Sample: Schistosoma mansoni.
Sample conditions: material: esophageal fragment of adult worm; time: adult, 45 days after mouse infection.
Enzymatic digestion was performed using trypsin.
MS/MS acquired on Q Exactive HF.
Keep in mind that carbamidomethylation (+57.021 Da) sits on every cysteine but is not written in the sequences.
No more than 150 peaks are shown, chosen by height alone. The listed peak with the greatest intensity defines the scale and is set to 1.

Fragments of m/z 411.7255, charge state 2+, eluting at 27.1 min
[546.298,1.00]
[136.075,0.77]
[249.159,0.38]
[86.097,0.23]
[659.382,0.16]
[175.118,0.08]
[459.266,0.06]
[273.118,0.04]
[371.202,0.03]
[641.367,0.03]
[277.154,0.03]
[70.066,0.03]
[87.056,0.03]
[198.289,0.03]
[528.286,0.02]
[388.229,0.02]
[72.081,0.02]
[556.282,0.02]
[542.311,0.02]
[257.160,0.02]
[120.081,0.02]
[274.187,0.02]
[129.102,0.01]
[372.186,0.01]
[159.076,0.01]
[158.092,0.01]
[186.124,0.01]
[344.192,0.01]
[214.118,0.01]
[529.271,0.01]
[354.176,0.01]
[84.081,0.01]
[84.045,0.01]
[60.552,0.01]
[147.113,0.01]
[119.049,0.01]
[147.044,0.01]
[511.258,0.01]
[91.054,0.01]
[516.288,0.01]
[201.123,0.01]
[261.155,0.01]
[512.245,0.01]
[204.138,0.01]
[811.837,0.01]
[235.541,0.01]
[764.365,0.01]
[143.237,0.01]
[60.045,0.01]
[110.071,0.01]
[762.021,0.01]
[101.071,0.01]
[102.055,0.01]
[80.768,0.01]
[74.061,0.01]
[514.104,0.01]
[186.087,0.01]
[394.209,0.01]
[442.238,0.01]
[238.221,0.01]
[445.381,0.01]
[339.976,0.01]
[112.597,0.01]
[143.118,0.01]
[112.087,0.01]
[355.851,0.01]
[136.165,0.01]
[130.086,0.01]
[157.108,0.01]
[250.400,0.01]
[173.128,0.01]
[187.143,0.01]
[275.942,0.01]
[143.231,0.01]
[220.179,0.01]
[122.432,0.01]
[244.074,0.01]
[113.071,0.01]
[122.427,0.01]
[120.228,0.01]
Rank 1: YLSANVR
Conf.: firm, 99%
PTMs: none
Elemental formula: C36H59N11O11
Monoisotopic mass: 821.4396 Da
Precursor error: -3.8 ppm
Share of listed intensity explained: 90%
Bond coverage: 6 of 6
Precursor neutral mass: 821.436 Da
Ion assignments: y1 at 175.12, y2 at 274.19, y3 at 388.23, y4 at 459.27, y5 at 546.30, y6 at 659.38, b2 at 277.15, y1-H2O at 157.11, y1-NH3 at 158.09, y2-NH3 at 257.16, y3-NH3 at 371.20, y4-NH3 at 442.24, y5-H2O at 528.29, y5-NH3 at 529.27, y6-H2O at 641.37, a2 at 249.16, int. SA at 159.08, int. LS-CO at 173.13, int. AN at 186.09, int. NV-CO at 186.12, int. LS at 201.12, int. NV at 214.12, int. SAN at 273.12, int. SANV at 372.19, immonium S at 60.05, immonium V at 72.08, immonium L/I at 86.10, immonium N at 87.06, immonium R-NH3 at 112.09, immonium Y at 136.08